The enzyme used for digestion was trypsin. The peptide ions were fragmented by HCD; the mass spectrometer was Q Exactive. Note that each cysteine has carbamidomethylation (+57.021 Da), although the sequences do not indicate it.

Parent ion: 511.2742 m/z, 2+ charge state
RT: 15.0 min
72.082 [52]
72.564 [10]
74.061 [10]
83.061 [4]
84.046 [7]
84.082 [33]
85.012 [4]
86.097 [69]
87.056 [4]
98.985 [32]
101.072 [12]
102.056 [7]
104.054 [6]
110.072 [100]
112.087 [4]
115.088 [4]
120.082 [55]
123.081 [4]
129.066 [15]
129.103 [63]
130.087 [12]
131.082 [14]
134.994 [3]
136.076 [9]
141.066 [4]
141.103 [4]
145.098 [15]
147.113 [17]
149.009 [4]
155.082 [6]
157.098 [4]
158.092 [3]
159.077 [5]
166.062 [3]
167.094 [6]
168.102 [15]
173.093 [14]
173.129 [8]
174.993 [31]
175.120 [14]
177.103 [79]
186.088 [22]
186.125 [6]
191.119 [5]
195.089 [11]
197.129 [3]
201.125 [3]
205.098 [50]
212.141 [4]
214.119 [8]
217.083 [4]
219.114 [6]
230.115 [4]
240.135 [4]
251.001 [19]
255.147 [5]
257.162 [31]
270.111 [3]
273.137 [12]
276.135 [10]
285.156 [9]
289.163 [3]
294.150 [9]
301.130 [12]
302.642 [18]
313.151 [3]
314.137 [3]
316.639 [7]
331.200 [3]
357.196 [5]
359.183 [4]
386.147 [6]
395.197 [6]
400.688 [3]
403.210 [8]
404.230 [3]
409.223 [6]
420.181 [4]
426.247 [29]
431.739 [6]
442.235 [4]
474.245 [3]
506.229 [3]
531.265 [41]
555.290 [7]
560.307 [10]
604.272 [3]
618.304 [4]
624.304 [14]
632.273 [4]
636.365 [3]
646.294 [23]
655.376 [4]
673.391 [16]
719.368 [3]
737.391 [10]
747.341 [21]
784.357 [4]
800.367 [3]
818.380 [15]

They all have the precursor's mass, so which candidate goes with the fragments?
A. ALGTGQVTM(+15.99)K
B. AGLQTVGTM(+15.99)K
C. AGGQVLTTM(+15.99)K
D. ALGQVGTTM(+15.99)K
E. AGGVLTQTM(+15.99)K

Pick E, AGGVLTQTM(+15.99)K. Tally of matched b and y ions: 3 for A, 4 for B, 5 for C, 3 for D and 8 for E.

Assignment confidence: almost certain
Labelled peaks:
72.082,imm. V
74.061,imm. T
84.046,imm. Q-NH3
84.082,imm. K-NH3
86.097,imm. L/I
101.072,a2
104.054,imm. M
129.066,b2
129.103,y1-H2O
130.087,y1-NH3
147.113,y1
158.092,a3
186.088,b3
257.162,a4
285.156,b4
294.150,y2
331.200,y3-CH4SO
395.197,y3
506.229,y4-NH3
560.307,y5-CH4SO
624.304,y5
673.391,y6-CH4SO
737.391,y6
Likely interfering peptide: HYHGHINDEPGPR/3 at m/z 510.24, with y1 175.120, b2 301.130, y4 426.247, y5 555.290, b5 632.273, y7 784.357